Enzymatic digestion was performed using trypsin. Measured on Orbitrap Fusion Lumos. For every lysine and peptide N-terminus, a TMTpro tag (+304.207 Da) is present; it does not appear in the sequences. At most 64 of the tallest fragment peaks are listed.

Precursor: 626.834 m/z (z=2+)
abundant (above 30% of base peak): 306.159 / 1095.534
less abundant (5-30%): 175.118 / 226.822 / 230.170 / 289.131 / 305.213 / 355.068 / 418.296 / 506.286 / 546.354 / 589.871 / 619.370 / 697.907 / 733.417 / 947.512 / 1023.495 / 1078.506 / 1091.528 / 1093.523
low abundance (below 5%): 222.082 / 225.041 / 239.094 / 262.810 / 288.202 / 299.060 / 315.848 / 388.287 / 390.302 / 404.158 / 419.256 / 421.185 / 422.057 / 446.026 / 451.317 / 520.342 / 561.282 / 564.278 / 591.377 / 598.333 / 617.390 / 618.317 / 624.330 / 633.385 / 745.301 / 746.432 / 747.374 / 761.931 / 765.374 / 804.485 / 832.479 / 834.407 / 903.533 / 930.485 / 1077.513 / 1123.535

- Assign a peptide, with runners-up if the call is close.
  NSLNVDMR (0.99)

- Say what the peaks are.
  y1	175.118
y2	306.159
y3	421.185
y6	747.374
y7	834.407
b1	419.256
b2	506.286
b3	619.370
b4	733.417
b5	832.479
b6	947.512
y2-17	289.131
y3-17	404.158
b6-17	930.485
a3	591.377
a5	804.485
precursor-17^2	618.317
tag ion	305.213

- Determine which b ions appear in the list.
  b1, b2, b3, b4, b5 and b6.

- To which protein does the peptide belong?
  Putative auxin-regulated protein (Bd1990, Q6MLL7), residues 390 to 397.

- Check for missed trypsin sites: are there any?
  It has none.

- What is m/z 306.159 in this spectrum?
  m/z 306.159 is y2: the last 2 residues (MR), charge 1+.